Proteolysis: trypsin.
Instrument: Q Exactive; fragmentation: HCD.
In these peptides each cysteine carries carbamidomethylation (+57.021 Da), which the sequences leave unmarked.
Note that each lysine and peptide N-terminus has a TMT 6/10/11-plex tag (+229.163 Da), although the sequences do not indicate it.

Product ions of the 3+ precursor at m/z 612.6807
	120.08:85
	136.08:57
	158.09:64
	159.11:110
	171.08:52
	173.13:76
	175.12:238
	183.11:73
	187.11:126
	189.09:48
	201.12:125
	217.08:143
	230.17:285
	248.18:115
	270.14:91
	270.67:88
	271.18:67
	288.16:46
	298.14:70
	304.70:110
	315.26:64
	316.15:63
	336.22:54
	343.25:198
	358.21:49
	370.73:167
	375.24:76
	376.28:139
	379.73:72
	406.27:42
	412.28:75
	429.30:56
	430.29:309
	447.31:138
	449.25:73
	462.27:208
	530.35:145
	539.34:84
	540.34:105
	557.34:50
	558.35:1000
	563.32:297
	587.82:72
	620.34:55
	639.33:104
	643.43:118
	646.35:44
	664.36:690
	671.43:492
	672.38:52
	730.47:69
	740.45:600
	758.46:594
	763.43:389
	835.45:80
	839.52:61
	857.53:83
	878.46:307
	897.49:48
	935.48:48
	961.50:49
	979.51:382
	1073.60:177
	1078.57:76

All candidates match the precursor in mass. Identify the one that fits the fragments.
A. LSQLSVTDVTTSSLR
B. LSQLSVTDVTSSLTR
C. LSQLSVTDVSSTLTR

A

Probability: 0.99
Ions assigned: y1-NH3 = 158.09 | internal-SV-CO = 159.11 | internal-TS-H2O = 171.08 | internal-LS-CO = 173.13 | y1 = 175.12 | internal-LS-H2O = 183.11 | internal-SV = 187.11 | internal-TS = 189.09 | internal-LS = 201.12 | internal-TD = 217.08 | tag ion = 230.17 | internal-SVT-H2O = 270.14 | y2-NH3 = 271.18 | internal-SVT = 288.16 | internal-VTD-H2O = 298.14 | a1 = 315.26 | internal-VTD = 316.15 | b1 = 343.25 | y3-NH3 = 358.21 | y3 = 375.24 | b2-H2O = 412.28 | b2 = 430.29 | y4 = 462.27 | a3 = 530.35 | b3-H2O = 540.34 | b3 = 558.35 | y5 = 563.32 | a4 = 643.43 | y6-H2O = 646.35 | y6 = 664.36 | b4 = 671.43 | a5 = 730.47 | b5-H2O = 740.45 | b5 = 758.46 | y7 = 763.43 | b6-H2O = 839.52 | b6 = 857.53 | y8 = 878.46 | y9-H2O = 961.50 | y9 = 979.51 | b8 = 1073.60 | y10 = 1078.57